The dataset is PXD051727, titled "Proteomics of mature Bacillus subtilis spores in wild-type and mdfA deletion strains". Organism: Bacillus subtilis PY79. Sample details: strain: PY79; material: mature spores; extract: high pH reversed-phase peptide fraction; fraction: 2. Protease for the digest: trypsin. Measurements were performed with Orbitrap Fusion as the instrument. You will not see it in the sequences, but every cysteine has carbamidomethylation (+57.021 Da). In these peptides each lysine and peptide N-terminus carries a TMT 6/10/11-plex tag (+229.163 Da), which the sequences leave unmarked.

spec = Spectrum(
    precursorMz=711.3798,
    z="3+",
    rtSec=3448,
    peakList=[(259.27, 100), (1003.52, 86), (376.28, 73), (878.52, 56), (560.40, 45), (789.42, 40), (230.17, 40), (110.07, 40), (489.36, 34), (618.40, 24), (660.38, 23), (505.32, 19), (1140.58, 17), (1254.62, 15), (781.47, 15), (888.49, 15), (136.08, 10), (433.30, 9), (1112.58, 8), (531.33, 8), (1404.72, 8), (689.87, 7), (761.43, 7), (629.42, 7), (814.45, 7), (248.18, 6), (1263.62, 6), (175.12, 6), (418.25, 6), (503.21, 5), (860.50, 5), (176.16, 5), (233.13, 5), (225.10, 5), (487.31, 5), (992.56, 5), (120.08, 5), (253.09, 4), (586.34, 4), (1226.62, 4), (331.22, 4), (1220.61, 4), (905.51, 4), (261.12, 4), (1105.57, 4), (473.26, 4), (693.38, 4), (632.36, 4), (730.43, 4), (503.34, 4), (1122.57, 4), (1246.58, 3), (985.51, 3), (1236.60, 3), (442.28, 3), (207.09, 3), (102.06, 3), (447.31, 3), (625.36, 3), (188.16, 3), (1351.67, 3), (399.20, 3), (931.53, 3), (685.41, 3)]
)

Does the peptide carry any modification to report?
The answer is no.

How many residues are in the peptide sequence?
Residue count: 14.

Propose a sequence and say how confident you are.
TSLEEVDHNPYLEK, 99%

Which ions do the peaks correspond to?
102.06 = imm. E, 110.07 = imm. H, 136.08 = imm. Y, 225.10 = int DH-CO, 230.17 = tag ion, 233.13 = int PY-CO, 253.09 = int DH, 261.12 = int PY, 331.22 = b1, 376.28 = y1, 418.25 = b2, 487.31 = y2-H2O, 503.34 = a3, 505.32 = y2, 531.33 = b3, 618.40 = y3, 660.38 = b4, 761.43 = a5, 781.47 = y4, 789.42 = b5, 860.50 = a6, 878.52 = y5, 888.49 = b6, 985.51 = b7-H2O, 992.56 = y6, 1003.52 = b7, 1112.58 = a8, 1122.57 = b8-H2O, 1140.58 = b8, 1226.62 = a9, 1236.60 = b9-H2O, 1254.62 = b9, 1351.67 = b10

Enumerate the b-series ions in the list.
b1, b2, b3, b4, b5, b6, b7, b8, b9 and b10.

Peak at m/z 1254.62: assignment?
m/z 1254.62 is due to b9, that is, the first 9 residues (TSLEEVDHN), charge 1+.

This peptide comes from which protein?
Deoxyadenosine/deoxycytidine kinase (dck, P37529), residues 37 to 50.

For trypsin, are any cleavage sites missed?
No, none.